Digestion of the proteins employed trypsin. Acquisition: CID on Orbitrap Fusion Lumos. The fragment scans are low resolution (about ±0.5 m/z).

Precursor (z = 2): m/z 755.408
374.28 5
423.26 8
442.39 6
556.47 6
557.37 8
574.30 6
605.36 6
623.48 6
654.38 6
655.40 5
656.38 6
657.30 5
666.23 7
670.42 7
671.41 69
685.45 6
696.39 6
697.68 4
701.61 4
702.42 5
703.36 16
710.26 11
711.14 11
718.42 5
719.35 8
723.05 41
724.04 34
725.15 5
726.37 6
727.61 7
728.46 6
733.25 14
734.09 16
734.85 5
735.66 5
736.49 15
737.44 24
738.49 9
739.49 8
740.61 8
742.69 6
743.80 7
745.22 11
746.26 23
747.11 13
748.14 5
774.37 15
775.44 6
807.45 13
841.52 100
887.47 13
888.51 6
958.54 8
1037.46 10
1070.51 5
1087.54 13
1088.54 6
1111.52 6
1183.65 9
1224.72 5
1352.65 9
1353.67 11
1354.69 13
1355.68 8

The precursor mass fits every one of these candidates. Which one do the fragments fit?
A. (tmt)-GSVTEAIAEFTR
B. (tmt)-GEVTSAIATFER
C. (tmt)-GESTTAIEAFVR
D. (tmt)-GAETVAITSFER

Candidate A, (tmt)-GSVTEAIAEFTR. Matched b and y ions stand at 12 for A, 7 for B, 1 for C and 0 for D.

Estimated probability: 0.99
Fragment ions: 746.26 = precursor-H2O^2, 703.36 = b5, 736.49 = y6, 774.37 = b6, 1087.54 = b9, 807.45 = y7, 887.47 = b7, 1037.46 = y9, 958.54 = b8, 719.35 = y6-NH3, 423.26 = y3, 605.36 = y5-H2O, 888.51 = b7 M+1, 574.30 = b4, 685.45 = b5-H2O, 1088.54 = b9 M+1, 775.44 = b6 M+1, 718.42 = y6-H2O, 374.28 = b2